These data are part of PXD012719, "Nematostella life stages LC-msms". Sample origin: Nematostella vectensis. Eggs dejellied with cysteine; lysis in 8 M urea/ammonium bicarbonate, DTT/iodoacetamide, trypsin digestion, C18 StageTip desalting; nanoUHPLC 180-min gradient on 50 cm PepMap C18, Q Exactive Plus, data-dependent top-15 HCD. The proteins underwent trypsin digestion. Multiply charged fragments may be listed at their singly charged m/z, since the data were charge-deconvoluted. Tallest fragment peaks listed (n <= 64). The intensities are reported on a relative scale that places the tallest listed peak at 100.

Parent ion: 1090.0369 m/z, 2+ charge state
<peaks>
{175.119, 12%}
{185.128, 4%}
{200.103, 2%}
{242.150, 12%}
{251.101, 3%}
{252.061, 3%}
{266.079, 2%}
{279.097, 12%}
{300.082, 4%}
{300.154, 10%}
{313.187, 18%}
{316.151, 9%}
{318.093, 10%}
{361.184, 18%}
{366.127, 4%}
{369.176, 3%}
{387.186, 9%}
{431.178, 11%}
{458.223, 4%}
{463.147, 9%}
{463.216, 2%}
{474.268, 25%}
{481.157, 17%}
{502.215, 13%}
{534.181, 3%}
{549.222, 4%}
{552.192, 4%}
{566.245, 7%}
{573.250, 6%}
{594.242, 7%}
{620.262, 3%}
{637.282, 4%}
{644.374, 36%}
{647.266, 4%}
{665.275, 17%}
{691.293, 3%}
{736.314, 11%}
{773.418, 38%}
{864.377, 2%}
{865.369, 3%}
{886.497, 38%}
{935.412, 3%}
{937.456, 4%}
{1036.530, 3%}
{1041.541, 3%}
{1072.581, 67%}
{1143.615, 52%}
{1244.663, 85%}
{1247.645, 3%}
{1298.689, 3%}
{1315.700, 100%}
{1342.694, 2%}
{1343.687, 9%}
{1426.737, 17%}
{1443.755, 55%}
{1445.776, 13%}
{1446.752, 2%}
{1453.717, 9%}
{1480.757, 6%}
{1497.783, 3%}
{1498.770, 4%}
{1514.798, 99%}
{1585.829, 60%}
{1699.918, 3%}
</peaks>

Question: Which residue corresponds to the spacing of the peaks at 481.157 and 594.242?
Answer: The difference is 113.085, which corresponds to leucine or isoleucine (L/I), residue mass 113.084.

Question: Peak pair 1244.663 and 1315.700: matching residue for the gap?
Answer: Peak-to-peak difference 71.037; matches alanine (A), residue mass 71.037.

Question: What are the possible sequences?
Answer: YDSDLAAQATAWIEGILGER [confident]

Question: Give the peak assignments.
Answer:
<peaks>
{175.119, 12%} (y1+)
{185.128, 4%} (int. LA)
{200.103, 2%} (int. AQ)
{242.150, 12%} (?)
{251.101, 3%} (a2+)
{252.061, 3%} (?)
{266.079, 2%} (?)
{279.097, 12%} (b2+)
{300.082, 4%} (int. DSD-H2O)
{300.154, 10%} (int. DLA)
{313.187, 18%} (?)
{316.151, 9%} (int. SDL)
{318.093, 10%} (int. DSD)
{361.184, 18%} (y3+)
{366.127, 4%} (b3+)
{369.176, 3%} (?)
{387.186, 9%} (int. SDLA)
{431.178, 11%} (int. DSDL)
{458.223, 4%} (?)
{463.147, 9%} (b4-H2O+)
{463.216, 2%} (?)
{474.268, 25%} (y4+)
{481.157, 17%} (b4+)
{502.215, 13%} (?)
{534.181, 3%} (?)
{549.222, 4%} (?)
{552.192, 4%} (?)
{566.245, 7%} (a5+)
{573.250, 6%} (?)
{594.242, 7%} (b5+)
{620.262, 3%} (?)
{637.282, 4%} (a6+)
{644.374, 36%} (y6+)
{647.266, 4%} (b6-H2O+)
{665.275, 17%} (b6+)
{691.293, 3%} (?)
{736.314, 11%} (b7+)
{773.418, 38%} (y7+)
{864.377, 2%} (b8+)
{865.369, 3%} (?)
{886.497, 38%} (y8+)
{935.412, 3%} (b9+)
{937.456, 4%} (?)
{1036.530, 3%} (?)
{1041.541, 3%} (?)
{1072.581, 67%} (y9+)
{1143.615, 52%} (y10+)
{1244.663, 85%} (y11+)
{1247.645, 3%} (?)
{1298.689, 3%} (y12-NH3+)
{1315.700, 100%} (y12+)
{1342.694, 2%} (?)
{1343.687, 9%} (?)
{1426.737, 17%} (y13-NH3+)
{1443.755, 55%} (y13+)
{1445.776, 13%} (?)
{1446.752, 2%} (?)
{1453.717, 9%} (?)
{1480.757, 6%} (?)
{1497.783, 3%} (y14-NH3+)
{1498.770, 4%} (?)
{1514.798, 99%} (y14+)
{1585.829, 60%} (y15+)
{1699.918, 3%} (?)
</peaks>